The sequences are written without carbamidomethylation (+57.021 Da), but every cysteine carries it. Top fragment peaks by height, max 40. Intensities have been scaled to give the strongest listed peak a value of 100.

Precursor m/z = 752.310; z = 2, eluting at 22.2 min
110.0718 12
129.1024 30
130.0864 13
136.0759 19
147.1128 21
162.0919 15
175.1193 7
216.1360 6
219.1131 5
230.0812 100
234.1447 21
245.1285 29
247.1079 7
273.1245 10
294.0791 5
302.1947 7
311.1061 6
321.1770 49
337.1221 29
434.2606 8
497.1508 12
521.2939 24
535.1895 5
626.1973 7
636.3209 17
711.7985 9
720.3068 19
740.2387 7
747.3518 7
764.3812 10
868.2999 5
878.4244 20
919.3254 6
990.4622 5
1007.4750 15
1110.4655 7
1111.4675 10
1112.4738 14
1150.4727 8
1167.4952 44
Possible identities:
  (+26)-YM(ox)CENQDSISSK [probable]
Modified residues: an acetaldehyde adduct on the N-terminus and oxidation on M2
Share of listed intensity explained: 65%
Bond coverage: 10 of 11
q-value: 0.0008
Neutral mass: 1502.605 Da
Residues the ladder does not order: Y1-M2
Ions assigned:
110.0718 12 n/a
129.1024 30 y1-H2O
130.0864 13 y1-NH3
136.0759 19 Y immonium
147.1128 21 y1
162.0919 15 a1
175.1193 7 n/a
216.1360 6 y2-H2O
219.1131 5 n/a
230.0812 100 n/a
234.1447 21 y2
245.1285 29 n/a
247.1079 7 n/a
273.1245 10 b2-CH4SO
294.0791 5 n/a
302.1947 7 n/a
311.1061 6 n/a
321.1770 49 y3
337.1221 29 b2
434.2606 8 y4
497.1508 12 b3
521.2939 24 y5
535.1895 5 n/a
626.1973 7 b4
636.3209 17 y6
711.7985 9 n/a
720.3068 19 parent-CH4SO^2+
740.2387 7 b5
747.3518 7 y7-NH3
764.3812 10 y7
868.2999 5 b6
878.4244 20 y8
919.3254 6 b7-CH4SO
990.4622 5 n/a
1007.4750 15 y9
1110.4655 7 n/a
1111.4675 10 n/a
1112.4738 14 n/a
1150.4727 8 y10-NH3
1167.4952 44 y10

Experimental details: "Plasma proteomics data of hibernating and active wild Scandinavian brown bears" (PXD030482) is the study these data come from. The sample was sourced from Ursus arctos arctos. Plasma proteomics of wild subadult Scandinavian brown bears sampled during hibernation (winter) and in the active state (summer). Paired winter and summer samples from the same bears allow identification of proteins linked to hibernation physiology. The enzyme used for digestion was trypsin. Fragment spectra were generated by HCD and measured on Q Exactive HF.